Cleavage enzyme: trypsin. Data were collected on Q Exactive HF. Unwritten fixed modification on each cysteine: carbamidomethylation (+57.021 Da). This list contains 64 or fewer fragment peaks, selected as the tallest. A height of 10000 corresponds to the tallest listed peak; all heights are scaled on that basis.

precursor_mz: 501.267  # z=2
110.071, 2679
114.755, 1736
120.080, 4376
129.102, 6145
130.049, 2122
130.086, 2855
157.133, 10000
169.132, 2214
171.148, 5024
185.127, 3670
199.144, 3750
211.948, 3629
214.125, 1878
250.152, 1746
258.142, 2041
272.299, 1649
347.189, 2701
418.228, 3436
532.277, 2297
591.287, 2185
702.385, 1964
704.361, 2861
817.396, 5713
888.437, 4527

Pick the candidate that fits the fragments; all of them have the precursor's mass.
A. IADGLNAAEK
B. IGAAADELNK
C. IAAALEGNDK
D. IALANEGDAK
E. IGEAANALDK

The answer is A. Matched b and y fragment ions: 7 for A, 1 for B, 3 for C, 3 for D and 2 for E.

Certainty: near certain, 99%
Explained peaks:
129.102 y_1-H2O
130.086 y_1-NH3
157.133 a_2
185.127 b_2
258.142 y_2-H2O
347.189 y_3
418.228 y_4
532.277 y_5
702.385 y_7
817.396 y_8
888.437 y_9